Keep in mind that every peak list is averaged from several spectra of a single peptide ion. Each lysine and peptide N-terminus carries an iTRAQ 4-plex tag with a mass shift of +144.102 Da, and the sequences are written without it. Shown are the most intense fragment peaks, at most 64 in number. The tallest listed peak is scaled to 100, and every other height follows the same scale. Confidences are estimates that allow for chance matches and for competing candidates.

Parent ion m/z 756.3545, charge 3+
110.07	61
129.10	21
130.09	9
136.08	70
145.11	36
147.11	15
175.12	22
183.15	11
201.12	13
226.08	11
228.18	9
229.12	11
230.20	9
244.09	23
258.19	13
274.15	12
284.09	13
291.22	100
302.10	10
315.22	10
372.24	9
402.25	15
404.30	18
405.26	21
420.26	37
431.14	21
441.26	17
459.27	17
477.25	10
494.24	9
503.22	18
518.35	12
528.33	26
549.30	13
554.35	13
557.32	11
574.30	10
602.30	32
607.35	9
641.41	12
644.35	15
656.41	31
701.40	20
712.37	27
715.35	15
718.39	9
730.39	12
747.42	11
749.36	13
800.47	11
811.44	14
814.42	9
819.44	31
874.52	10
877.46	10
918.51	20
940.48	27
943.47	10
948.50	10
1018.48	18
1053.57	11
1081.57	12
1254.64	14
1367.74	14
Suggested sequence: EDNVFGNTDLGGMESHEK 0.99
Elemental formula: C89[13C]6H147N25[15N]2O35S | Intensity explained: 32% | Order taken from the database: D2-N3, G6-L10, G11-E14
Peak assignments: 110.07 imm H | 145.11 whole tag | 274.15 b1 | 291.22 y1 | 402.25 y2-H2O | 420.26 y2 | 503.22 b3 | 557.32 y3 | 574.30 a4 | 602.30 b4 | 644.35 y4 | 749.36 b5 | 1018.48 y8

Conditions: Sampled organism(s): Plasmodium falciparum. Fragmentation used: HCD.